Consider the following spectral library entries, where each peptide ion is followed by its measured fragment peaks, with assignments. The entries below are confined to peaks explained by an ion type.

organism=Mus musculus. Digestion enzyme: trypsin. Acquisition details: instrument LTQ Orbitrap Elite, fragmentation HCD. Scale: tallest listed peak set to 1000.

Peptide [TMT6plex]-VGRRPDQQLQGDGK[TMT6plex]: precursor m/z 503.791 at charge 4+
1) 230.171|1000 "cleaved tag"
2) 433.298|769 "y2"
3) 605.343|716 "y4"
4) 304.186|663 "b6+++"
5) 455.775|531 "b6++"
6) 447.263|478 "b6-NH3++"
7) 376.276|391 "y1"
8) 389.558|383 "b8+++"
9) 101.071|351 "immonium Q"
10) 716.379|334 "y5-NH3"
11) 584.334|332 "b8++ isotope"
12) 583.836|317 "b8++"
13) 519.804|287 "b7++"
14) 511.291|269 "b7-NH3++"
15) 548.324|246 "y3"
16) 575.319|209 "b8-NH3++"
17) 346.872|205 "b7+++"
18) 733.407|155 "y5"
19) 427.254|111 "b9+++"
20) 640.374|104 "b9++"
Match probability: 0.99

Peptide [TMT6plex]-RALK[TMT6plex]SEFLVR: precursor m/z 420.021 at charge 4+
1) 175.119|1000 "y1"
2) 230.171|711 "cleaved tag"
3) 120.081|605 "immonium F"
4) 440.283|494 "b2-NH3"
5) 387.272|418 "y3"
6) 534.342|403 "y4"
7) 381.915|380 "b6+++"
8) 274.188|301 "y2"
9) 750.416|296 "y6"
10) 572.367|196 "b6++"
11) 257.161|190 "y2-NH3"
12) 158.093|187 "y1-NH3"
13) 193.640|167 "b1++"
14) 455.817|164 "b4-NH3++"
15) 554.342|158 "y7++"
16) 646.399|149 "y9++"
17) 663.384|145 "y5"
18) 112.087|143 "immonium R-NH3"
19) 570.393|141 "b3"
20) 430.940|109 "b7+++"
21) 645.904|104 "b7++"
22) 563.852|97 "b6-NH3++"
Match probability: 0.99

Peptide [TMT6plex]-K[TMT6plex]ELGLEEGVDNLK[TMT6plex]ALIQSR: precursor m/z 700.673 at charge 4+
1) 230.170|1000 "cleaved tag"
2) 657.888|643 "b8++"
3) 564.855|484 "b6++"
4) 764.936|434 "b10++"
5) 358.739|425 "b2++"
6) 443.792|404 "b4++"
7) 687.416|400 "y6"
8) 636.403|369 "y9++"
9) 175.119|337 "y1"
10) 629.376|306 "b7++"
11) 500.336|264 "b5++"
12) 616.375|211 "y5"
13) 415.283|193 "b3++"
14) 771.961|185 "y12++"
15) 705.088|175 "b13+++"
16) 503.298|143 "y4"
17) 294.217|142 "b1++"
18) 693.921|138 "y10++"
19) 1386.809|135 "y10"
20) 821.960|132 "b11++"
21) 886.573|130 "b4"
22) 262.152|130 "y2"
23) 707.424|122 "b9++"
Match probability: 0.99